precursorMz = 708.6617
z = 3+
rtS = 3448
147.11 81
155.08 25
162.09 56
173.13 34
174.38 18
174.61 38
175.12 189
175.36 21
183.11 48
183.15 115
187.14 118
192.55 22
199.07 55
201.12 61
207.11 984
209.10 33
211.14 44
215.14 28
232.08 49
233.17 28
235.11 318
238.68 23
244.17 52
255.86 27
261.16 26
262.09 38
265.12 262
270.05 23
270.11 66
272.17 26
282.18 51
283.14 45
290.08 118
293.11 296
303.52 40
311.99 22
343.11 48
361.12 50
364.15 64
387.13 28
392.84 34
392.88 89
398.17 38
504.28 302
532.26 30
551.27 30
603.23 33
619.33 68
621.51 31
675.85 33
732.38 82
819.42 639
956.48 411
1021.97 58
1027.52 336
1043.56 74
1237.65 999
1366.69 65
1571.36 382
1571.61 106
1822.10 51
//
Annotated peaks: [(173.13, "SL-CO internal"), (175.12, "y1"), (183.11, "SL-H2O internal"), (183.15, "PL-CO internal"), (201.12, "SL internal"), (207.11, "a2"), (209.10, "AH internal"), (211.14, "PL internal"), (232.08, "AC[Carbamidomethyl] internal"), (235.11, "b2"), (262.09, "C[Carbamidomethyl]E-CO internal"), (265.12, "YE-CO internal"), (282.18, "PLA internal"), (290.08, "C[Carbamidomethyl]E internal"), (293.11, "YE internal"), (343.11, "EAC[Carbamidomethyl]-H2O internal"), (361.12, "EAC[Carbamidomethyl] internal"), (364.15, "YEA internal"), (387.13, "C[Carbamidomethyl]EP internal"), (398.17, "b3"), (504.28, "y4"), (619.33, "y11²⁺"), (732.38, "y6"), (819.42, "y7"), (956.48, "y8"), (1027.52, "y9"), (1237.65, "y11"), (1366.69, "y12")]
Sequence: SFYEAC[Carbamidomethyl]EPLAHSLDSLER
Probability: 99%
Next best: none in contention
Elemental formula: C92H138N24O32S; Cleavages seen: 10 of 17; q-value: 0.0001

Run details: Sample organism: Schistosoma mansoni. The sample: material: esophageal fragment; time: adult, 45 days after mouse infection. The protease used was trypsin.